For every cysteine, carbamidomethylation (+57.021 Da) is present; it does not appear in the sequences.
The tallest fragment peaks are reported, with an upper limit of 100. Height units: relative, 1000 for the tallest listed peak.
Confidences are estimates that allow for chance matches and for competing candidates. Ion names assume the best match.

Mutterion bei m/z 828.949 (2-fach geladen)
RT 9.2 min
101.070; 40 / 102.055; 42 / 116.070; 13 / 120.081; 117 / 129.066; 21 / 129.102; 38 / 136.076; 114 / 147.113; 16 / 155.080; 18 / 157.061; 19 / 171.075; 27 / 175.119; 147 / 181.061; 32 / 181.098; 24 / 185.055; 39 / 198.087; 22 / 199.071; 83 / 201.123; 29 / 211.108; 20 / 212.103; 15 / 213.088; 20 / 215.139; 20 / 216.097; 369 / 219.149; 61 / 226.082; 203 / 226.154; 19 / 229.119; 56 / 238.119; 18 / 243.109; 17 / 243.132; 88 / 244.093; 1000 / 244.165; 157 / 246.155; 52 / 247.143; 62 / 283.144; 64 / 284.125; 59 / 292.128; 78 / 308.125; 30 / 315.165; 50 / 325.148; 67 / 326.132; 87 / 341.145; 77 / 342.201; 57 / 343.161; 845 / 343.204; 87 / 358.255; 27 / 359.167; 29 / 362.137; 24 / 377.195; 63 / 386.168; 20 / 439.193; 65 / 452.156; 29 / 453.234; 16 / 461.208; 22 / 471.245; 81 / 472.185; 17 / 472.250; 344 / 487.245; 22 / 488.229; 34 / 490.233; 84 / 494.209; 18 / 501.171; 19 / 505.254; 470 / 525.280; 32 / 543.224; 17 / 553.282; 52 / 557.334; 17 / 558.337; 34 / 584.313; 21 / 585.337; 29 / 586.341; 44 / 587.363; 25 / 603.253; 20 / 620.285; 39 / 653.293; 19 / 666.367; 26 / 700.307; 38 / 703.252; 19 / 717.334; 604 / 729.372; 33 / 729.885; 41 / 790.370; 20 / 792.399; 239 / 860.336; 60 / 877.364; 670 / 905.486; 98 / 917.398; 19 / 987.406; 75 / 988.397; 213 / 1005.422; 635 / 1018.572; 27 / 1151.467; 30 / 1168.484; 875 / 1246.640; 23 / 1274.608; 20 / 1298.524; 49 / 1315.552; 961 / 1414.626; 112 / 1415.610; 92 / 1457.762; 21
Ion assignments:
y1 +R: 175.119
y2 +A: 246.155
y7: 792.399
y8 +L: 905.486
y9 +L: 1018.572
y11 +PM: 1246.640
y14 +PGG: 1457.762
y14²⁺: 729.372
immonium Q: 101.070
immonium Y: 136.076
Best hit: KAPGGPMLLPQTYGAR
Estimated probability: 90%
PTMs: none | Theoretical neutral mass: 1655.8817 Da | Observed mass: 1655.883 Da | Order not fixed by the main ion series: K1-A2, P3-G5, P6-M7, P10-G14

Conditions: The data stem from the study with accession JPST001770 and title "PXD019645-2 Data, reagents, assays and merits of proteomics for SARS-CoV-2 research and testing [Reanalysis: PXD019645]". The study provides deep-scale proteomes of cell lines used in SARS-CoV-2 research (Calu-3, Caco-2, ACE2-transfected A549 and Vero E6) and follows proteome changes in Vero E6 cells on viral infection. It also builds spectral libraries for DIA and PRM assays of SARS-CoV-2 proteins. Proteins were digested with trypsin. Acquisition instrument: Orbitrap Fusion Lumos.